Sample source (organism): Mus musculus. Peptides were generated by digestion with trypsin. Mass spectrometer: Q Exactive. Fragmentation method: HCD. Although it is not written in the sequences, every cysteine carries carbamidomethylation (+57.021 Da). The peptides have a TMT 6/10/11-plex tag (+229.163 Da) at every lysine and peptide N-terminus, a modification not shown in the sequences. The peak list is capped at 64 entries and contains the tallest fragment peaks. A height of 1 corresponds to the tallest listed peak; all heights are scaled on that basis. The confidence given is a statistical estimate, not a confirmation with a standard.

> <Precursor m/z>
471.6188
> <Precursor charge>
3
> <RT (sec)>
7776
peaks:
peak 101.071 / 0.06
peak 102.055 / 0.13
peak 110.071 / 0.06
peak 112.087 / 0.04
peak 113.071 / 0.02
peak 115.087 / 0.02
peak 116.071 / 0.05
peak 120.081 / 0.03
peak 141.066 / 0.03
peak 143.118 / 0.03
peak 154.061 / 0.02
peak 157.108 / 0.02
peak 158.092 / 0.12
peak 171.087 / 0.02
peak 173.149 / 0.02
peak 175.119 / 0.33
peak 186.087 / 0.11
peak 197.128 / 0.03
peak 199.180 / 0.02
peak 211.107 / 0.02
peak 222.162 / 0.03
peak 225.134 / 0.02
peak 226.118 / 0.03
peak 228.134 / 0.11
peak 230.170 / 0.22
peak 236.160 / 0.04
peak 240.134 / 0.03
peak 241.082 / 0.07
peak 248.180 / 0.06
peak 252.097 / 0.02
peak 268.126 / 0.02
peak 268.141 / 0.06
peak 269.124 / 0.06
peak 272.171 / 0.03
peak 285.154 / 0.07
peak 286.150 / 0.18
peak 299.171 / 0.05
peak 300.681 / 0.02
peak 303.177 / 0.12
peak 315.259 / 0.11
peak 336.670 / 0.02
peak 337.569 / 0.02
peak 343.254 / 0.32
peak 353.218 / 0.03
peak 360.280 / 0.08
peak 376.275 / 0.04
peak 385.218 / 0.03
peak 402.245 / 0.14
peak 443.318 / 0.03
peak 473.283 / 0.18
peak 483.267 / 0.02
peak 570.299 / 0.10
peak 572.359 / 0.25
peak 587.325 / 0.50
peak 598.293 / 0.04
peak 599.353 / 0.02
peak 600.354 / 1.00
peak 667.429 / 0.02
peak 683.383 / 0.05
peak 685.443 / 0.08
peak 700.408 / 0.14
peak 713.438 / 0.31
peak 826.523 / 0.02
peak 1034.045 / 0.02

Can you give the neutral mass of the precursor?
From (m/z − 1.00728) × 3 we get 1411.835 Da.

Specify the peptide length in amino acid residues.
Length: 10 residues.

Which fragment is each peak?
175.119 y(1), 303.177 y(2), 402.245 y(3), 473.283 y(4), 587.325 y(5), 700.408 y(6), 343.254 b(1), 600.354 b(3), 713.438 b(4), 826.523 b(5), 157.108 y(1)-H2O, 158.092 y(1)-NH3, 286.150 y(2)-NH3, 385.218 y(3)-NH3, 570.299 y(5)-NH3, 683.383 y(6)-NH3, 315.259 a(1), 443.318 a(2), 572.359 a(3), 685.443 a(4), 186.087 internal NA, 228.134 internal IN, 285.154 internal NAV, 299.171 internal INA, 101.071 immonium Q, 102.055 immonium E, 112.087 immonium R-NH3, 230.170 cleaved tag

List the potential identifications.
IQELINAVQR (prob. 0.99)

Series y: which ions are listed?
y1, y2, y3, y4, y5 and y6.

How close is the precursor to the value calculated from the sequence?
Theoretical m/z = 471.6189, thus error = -0.3 ppm.